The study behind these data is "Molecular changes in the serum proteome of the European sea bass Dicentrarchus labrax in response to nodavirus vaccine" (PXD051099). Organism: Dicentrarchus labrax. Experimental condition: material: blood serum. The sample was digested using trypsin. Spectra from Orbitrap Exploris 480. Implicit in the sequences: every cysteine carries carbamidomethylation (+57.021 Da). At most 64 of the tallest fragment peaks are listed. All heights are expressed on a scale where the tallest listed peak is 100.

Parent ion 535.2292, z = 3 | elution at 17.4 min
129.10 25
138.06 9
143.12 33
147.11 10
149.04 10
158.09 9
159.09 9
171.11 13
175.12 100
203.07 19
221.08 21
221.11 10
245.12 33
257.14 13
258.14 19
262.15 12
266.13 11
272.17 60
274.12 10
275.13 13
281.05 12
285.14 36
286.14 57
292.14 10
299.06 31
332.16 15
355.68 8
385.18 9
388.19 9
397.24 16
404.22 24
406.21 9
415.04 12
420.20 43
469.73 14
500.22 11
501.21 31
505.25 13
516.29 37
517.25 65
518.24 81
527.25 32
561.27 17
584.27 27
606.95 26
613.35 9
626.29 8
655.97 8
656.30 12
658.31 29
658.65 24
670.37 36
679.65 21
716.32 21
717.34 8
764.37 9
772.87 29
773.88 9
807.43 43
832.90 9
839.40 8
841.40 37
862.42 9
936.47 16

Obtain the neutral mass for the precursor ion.
Mass (neutral) 1602.666 Da, computed as (m/z − 1.00728) × 3.

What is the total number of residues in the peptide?
14 residues in total.

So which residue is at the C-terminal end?
S, that is, serine.

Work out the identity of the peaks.
y2-H2O at 203.07; y2 at 221.08; b2 at 266.13; b6(2+) at 355.68; b3-H2O at 385.18; b7(2+) at 420.20; b8(2+) at 469.73; b9-H2O(2+) at 518.24; b9(2+) at 527.25; b10(2+) at 584.27; b7 at 839.40

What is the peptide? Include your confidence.
HQHHGLEVDNTDDS [almost certain, 99%]

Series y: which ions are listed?
y2.

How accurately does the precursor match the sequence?
m/z calculated: 535.2292. Resulting error: -0.1 ppm.

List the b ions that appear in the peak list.
b2, b6, b7, b8, b9 and b10.